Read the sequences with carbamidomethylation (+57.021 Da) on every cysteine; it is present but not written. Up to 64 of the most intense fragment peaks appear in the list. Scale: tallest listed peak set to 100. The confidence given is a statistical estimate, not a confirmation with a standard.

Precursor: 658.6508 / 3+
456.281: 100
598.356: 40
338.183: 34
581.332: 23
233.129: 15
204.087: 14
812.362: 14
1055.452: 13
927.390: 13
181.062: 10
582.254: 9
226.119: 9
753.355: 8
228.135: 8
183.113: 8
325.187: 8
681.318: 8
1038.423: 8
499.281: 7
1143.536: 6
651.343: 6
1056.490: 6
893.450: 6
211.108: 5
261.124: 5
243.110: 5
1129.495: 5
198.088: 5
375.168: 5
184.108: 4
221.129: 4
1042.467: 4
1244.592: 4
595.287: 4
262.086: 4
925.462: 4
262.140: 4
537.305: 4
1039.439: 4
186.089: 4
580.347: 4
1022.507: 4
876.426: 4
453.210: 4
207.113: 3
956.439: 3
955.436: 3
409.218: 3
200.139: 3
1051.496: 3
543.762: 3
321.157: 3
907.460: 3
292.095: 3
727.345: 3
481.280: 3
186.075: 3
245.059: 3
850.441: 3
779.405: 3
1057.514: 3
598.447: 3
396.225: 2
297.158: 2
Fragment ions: 262.140 = y(2) | 537.305 = y(4) | 651.343 = y(5) | 779.405 = y(6) | 893.450 = y(7) | 1143.536 = y(9) | 1244.592 = y(10) | 228.135 = b(2) | 325.187 = b(3) | 876.426 = y(7)-NH3 | 211.108 = b(2)-NH3 | 200.139 = a(2)
Shortlist:
  INPYNGATSYNQNFKDK - 90%
Elemental formula: C87H128N24O29 | Calculated monoisotopic mass: 1972.9279 Da | Share of listed intensity explained: 12% | Bond coverage: 9 of 16 | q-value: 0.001 | Order not fixed by the main ion series: I1-N2, Y4-A7, S9-Y10, F14-K15, D16-K17
Probably co-isolated: NM[Oxidation]QDMVEDYR (2+, m/z 658.77): 262.086 = b(2) | 338.183 = y(2) | 453.210 = y(3) | 582.254 = y(4) | 681.318 = y(5) | 812.362 = y(6) | 927.390 = y(7) | 1055.452 = y(8)

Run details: Protease: trypsin. Fragmentation by HCD; spectra measured on Q Exactive.